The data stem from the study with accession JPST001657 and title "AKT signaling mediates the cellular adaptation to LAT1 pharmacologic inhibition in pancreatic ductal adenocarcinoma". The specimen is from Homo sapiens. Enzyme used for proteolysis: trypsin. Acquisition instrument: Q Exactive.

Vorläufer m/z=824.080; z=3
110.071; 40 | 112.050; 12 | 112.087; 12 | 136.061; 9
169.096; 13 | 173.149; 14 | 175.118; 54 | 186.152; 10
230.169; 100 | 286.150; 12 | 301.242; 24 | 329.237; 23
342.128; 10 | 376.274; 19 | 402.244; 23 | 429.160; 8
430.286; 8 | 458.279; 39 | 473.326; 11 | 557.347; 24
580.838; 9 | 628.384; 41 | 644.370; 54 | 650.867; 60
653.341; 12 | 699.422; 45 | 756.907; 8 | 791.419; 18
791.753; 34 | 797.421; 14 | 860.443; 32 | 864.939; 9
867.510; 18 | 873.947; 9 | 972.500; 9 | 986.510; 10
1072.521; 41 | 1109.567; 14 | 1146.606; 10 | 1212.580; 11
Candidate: [TMT6plex]-VEVAAPAHRGT[Phospho]PDTDLEVQR
Probability correct: 0.99
Modified residues: a TMT 6/10/11-plex tag on the N-terminus and phosphorylation on T11
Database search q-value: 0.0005
Protein match: Ataxin-1-like (ATXN1L, P0C7T5)
Observed mass: 2469.218 Da
Peak assignments:
mz,ion
110.071,imm(H)
112.087,imm(R-NH3)
169.096,AP internal
175.118,y1
230.169,cleaved tag
286.150,y2-NH3
301.242,a1
329.237,b1
402.244,y3
429.160,PDTD internal
430.286,a2
458.279,b2
557.347,b3
580.838,b9²⁺
628.384,b4
644.370,y5
650.867,b11-H3PO4²⁺
699.422,b5
756.907,b13-H3PO4²⁺
791.419,precursor-H3PO4³⁺
791.753,precursor-H3PO4³⁺+i
860.443,y7
864.939,b15-H3PO4²⁺
867.510,b7
1072.521,y9
1212.580,y11-H3PO4